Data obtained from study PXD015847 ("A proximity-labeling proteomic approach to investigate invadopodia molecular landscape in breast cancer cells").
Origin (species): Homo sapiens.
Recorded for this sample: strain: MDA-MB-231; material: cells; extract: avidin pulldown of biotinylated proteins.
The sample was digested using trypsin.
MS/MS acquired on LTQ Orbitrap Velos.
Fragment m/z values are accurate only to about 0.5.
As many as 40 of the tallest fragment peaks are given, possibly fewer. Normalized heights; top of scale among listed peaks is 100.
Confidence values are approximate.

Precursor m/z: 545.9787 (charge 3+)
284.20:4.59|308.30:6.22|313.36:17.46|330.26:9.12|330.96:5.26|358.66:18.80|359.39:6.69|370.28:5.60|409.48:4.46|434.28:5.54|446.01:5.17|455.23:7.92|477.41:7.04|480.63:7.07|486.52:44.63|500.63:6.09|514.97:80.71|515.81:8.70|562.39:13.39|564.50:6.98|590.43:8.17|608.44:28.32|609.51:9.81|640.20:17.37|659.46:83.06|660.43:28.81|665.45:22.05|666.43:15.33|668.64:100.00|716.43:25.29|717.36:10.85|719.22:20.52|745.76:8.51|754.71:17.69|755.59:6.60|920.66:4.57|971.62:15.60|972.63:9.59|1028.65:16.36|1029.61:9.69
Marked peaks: none
Candidate peptides: unassigned